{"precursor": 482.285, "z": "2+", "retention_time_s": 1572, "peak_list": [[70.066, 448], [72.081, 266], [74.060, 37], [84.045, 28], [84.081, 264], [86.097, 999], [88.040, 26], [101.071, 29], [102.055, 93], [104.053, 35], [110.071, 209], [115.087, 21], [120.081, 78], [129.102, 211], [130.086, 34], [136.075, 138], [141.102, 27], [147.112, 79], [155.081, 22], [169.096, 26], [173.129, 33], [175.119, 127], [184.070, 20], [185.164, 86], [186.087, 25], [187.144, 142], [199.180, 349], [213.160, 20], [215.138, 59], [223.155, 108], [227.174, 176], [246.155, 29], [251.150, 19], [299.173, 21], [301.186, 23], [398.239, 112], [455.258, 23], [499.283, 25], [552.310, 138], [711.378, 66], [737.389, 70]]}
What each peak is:
| m/z | ion |
|---|---|
| 147.112 | y1 +K |
| 301.186 | y3 +PG |
| 398.239 | y4 +P |
| 455.258 | y5 +G |
| 552.310 | y6 +P |
| 737.389 | y8 +AN |
| 227.174 | b2 +LI |
| 129.102 | y1-H2O |
| 130.086 | y1-NH3 |
| 199.180 | a2 |
| 155.081 | internal PG |
| 186.087 | internal AN |
| 70.066 | imm(P) |
| 84.081 | imm(K-NH3) |
| 86.097 | imm(L/I) |
Peptide call: LIANPGPPGK
Estimated probability: 99%
Elemental formula: C44H74N12O12
Monoisotopic mass: 962.5549 Da
Matched intensity: 63%
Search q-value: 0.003
Source protein: 4-hydroxy-4-methyl-2-oxoglutarate aldolase (PANT1444_LOCUS11995, A0A7S0EUQ9)
Residues: 239-248
Protein's organism: Phaeocystis antarctica
Measured neutral mass: 962.555 Da
Residues the ladder does not order: A3-N4, P8-G9

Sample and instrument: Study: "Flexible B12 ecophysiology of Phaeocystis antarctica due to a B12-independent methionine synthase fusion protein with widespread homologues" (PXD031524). Sampled organism(s): Phaeocystis antarctica. The proteins underwent trypsin digestion. Data were collected on Q Exactive.